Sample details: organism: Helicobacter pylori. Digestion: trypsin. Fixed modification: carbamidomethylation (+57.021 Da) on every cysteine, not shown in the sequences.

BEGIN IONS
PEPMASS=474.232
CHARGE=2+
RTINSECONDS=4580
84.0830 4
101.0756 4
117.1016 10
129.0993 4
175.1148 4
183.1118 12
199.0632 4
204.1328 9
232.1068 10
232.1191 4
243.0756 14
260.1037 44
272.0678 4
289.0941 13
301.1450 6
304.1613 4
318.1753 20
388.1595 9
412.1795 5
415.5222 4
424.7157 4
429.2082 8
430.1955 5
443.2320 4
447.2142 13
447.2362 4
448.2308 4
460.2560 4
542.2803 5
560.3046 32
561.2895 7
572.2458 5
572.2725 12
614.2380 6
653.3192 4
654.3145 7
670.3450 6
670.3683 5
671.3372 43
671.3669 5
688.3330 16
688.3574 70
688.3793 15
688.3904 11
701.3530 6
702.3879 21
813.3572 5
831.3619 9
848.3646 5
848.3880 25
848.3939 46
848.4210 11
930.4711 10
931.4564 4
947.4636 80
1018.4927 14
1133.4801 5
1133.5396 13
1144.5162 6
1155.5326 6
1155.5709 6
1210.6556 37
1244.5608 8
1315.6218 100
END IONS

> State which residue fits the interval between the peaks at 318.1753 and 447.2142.
That is a gap of 129.0389, so it matches glutamate (E) (residue mass 129.0426).

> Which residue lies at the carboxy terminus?
Lysine, i.e. K.

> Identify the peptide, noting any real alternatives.
1. VCQLENGK (secure, 99%)

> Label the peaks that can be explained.
204.1328 -> y2 | 232.1068 -> a2 | 260.1037 -> b2 | 301.1450 -> y3-NH3 | 318.1753 -> y3 | 388.1595 -> b3 | 429.2082 -> y4-H2O | 430.1955 -> y4-NH3 | 447.2142 -> y4 | 542.2803 -> y5-H2O | 560.3046 -> y5 | 670.3450 -> y6-H2O | 671.3372 -> y6-NH3 | 688.3574 -> y6 | 831.3619 -> y7-NH3 | 848.3939 -> y7

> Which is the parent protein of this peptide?
Large ribosomal subunit protein uL3 (rplC, P56031, Helicobacter pylori), residues 31 to 38.